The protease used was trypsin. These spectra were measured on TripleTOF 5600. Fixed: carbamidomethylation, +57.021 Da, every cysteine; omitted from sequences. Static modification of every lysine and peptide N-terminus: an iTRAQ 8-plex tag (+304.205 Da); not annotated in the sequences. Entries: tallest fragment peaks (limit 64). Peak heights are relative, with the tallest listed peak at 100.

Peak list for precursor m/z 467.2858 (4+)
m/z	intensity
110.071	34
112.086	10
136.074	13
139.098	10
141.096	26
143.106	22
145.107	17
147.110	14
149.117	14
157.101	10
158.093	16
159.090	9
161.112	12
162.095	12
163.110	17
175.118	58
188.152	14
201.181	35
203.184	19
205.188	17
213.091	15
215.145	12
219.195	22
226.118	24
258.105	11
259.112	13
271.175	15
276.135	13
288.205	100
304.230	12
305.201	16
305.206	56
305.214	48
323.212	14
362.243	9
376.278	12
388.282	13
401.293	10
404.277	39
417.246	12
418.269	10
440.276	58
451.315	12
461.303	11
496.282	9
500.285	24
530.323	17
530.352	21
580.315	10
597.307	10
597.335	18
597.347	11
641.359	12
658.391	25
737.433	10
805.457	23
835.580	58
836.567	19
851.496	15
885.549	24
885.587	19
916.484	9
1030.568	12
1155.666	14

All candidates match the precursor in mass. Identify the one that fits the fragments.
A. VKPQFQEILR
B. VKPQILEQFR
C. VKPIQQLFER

Result: A, VKPQFQEILR. Compare the matched b and y ions: 9 for A, 5 for B and 5 for C.

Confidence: near certain
Identified fragments:
* 175.118 = y1
* 288.205 = y2
* 401.293 = y3
* 530.323 = y4
* 658.391 = y5
* 805.457 = y6
* 1030.568 = y8
* 404.277 = b1
* 836.567 = b2
* 158.093 = y1-NH3
* 271.175 = y2-NH3
* 641.359 = y5-NH3
* 916.484 = y7-NH3
* 112.086 = immonium R-NH3
* 305.214 = whole tag